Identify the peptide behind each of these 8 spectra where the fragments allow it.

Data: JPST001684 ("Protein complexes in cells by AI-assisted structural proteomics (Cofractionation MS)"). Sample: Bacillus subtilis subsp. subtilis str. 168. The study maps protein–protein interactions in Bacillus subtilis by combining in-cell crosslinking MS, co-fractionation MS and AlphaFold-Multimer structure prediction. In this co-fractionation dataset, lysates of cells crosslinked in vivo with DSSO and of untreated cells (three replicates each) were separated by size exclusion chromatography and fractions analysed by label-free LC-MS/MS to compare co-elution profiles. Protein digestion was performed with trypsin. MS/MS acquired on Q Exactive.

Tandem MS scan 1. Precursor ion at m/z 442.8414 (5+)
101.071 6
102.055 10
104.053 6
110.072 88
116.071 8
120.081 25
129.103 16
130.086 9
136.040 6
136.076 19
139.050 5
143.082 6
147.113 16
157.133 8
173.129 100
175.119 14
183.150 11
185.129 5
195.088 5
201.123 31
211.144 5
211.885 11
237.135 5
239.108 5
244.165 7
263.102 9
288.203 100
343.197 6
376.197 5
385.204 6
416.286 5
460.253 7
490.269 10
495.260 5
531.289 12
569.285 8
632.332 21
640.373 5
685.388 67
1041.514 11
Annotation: 175.119 is y1 | 288.203 is y2 | 460.253 is y4 | 531.289 is y5 | 632.332 is y6 | 385.204 is y7 2+ | 490.269 is y9 2+ | 376.197 is y7-H2O 2+ | 102.055 is E immonium | 110.072 is H immonium
Leading candidate: NEVHNAVRPTLPLHTAGDIR, probability 0.90
Mods: none | Error: -0.4 ppm | Cleavages seen: 7 of 19 | Protein: DNA methyltransferase A (dnmA, O31504) | Order not fixed by the main ion series: N1-L11, P12-L13, G17-D18

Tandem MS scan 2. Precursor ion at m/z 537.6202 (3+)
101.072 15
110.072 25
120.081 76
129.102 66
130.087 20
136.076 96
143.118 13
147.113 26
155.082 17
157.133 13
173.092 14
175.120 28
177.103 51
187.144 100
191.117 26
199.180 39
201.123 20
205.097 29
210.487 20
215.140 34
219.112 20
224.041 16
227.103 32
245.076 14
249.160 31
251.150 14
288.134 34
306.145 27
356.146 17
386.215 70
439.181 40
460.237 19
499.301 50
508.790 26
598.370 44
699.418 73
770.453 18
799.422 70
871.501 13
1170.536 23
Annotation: 147.113 is y1 | 1170.536 is y11 | 215.140 is b2 | 129.102 is y1-H2O | 130.087 is y1-NH3 | 187.144 is a2 | 136.076 is Y immonium
Leading candidate: TILIGGTEYAGEMKK, probability 0.60 or another sequence or form, probability 0.40

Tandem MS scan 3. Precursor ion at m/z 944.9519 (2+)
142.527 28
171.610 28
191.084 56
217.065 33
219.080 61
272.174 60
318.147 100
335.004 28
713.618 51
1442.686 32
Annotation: 272.174 is y2 | 1442.686 is y13 | 219.080 is b2 | 318.147 is b3 | 191.084 is a2
Leading candidate: M[Oxidation]AVEDADLNITDEIAPR, probability 0.90
Mods: oxidation on M1 | Error: +0.4 ppm | Cleavages seen: 4 of 16 | Protein: 3-oxoacyl-[acyl-carrier-protein] synthase 2 (fabF, O34340) | Order not fixed by the main ion series: M1-A2, D5-A15, P16-R17

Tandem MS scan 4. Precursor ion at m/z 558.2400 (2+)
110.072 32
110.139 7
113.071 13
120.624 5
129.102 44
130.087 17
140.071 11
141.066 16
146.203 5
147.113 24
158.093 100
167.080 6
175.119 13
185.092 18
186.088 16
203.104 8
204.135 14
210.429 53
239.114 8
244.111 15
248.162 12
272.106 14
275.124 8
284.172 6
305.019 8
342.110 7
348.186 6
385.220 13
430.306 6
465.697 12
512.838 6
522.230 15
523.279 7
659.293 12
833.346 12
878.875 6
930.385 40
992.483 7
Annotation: 147.113 is y1 | 204.135 is y2 | 348.186 is y4 | 522.230 is y5 | 659.293 is y6 | 833.346 is y7 | 930.385 is y8 | 465.697 is y8 2+ | 186.088 is b2 | 129.102 is y1-H2O | 130.087 is y1-NH3 | 158.093 is a2 | 244.111 is int PC[+71.0371]-CO | 272.106 is int PC[+71.0371] | 110.072 is H immonium
Leading candidate: NAPC[+71.0371]HC[+71.0371]GSGK, probability 0.90
Protein: Protein translocase subunit SecA (secA, P28366)

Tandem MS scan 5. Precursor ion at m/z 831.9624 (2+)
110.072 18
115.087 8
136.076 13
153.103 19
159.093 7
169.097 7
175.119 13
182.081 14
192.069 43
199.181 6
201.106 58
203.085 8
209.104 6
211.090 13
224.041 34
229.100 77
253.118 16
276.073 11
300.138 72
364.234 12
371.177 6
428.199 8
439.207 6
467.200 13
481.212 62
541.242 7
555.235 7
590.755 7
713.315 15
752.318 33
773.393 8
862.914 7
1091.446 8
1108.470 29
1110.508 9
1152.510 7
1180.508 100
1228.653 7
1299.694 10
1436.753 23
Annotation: 175.119 is y1 | 1228.653 is y10 | 1299.694 is y11 | 1436.753 is y12 | 364.234 is b3 | 199.181 is a2 | 110.072 is H immonium
Leading candidate: LIHAQVLDNELIER, probability 0.90
Mods: none | Error: +0.1 ppm | Cleavages seen: 4 of 13 | Protein: Putative amidohydrolase YtcJ (ytcJ, O34355) | Order not fixed by the main ion series: Q5-E13

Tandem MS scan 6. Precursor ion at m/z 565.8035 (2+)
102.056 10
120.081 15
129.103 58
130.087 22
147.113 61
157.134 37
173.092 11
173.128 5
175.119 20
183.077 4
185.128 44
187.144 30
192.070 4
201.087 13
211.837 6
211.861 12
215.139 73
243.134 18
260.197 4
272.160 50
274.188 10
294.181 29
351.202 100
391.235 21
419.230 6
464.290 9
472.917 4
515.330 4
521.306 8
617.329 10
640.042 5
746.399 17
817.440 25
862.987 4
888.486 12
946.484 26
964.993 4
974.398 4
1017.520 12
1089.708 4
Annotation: 175.119 is y1 | 274.188 is y2 | 515.330 is y4 | 746.399 is y6 | 817.440 is y7 | 946.484 is y8 | 1017.520 is y9 | 185.128 is b2 | 157.134 is a2 | 102.056 is E immonium
Leading candidate: LAEAGC[+71.0371]QIVR, probability 0.90
Protein: 4-hydroxy-3-methylbut-2-en-1-yl diphosphate synthase (flavodoxin) (ispG, P54482)

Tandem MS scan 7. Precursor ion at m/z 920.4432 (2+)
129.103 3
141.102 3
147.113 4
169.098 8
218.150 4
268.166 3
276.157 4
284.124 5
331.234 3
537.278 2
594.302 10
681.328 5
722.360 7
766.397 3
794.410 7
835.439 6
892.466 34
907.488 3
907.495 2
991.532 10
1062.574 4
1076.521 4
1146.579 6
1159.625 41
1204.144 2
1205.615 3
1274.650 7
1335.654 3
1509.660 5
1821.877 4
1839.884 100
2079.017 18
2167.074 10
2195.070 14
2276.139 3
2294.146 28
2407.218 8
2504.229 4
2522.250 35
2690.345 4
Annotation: 147.113 is y1 | 218.150 is y2 | 331.234 is y3 | 1076.521 is y10 | 1335.654 is y12 | 1509.660 is b15 | 129.103 is y1-H2O | 594.302 is y11-NH3 2+ | 1839.884 is p
Leading candidate: TGAGAFMKTEEDAAELAK, probability 0.90
Mods: none | Error: -0.1 ppm | Cleavages seen: 5 of 17 | Protein: Pyrimidine-nucleoside phosphorylase (pdp, P39142) | Order not fixed by the main ion series: T1-F6, M7-K8, T9-E15

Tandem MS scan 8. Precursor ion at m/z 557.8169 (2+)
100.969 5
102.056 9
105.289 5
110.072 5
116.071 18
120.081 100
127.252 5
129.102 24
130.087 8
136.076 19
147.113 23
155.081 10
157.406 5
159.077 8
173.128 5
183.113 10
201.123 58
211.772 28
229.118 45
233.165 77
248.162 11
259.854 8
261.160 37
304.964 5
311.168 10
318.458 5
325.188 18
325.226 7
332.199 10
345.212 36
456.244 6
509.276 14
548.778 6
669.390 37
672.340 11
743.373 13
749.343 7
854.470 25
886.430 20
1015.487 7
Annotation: 147.113 is y1 | 248.162 is y2 | 345.212 is y3 | 669.390 is y6 | 854.470 is y8 | 261.160 is b2 | 332.199 is b3 | 129.102 is y1-H2O | 130.087 is y1-NH3 | 456.244 is y4-NH3 | 233.165 is a2 | 325.188 is int PVQ | 120.081 is F immonium
Leading candidate: LFANPVQPTK, probability 0.99
Mods: none | Error: +0.9 ppm | Cleavages seen: 6 of 9 | Protein: Histidine--tRNA ligase (hisS, O32039) | Order not fixed by the main ion series: L1-F2, P5-Q7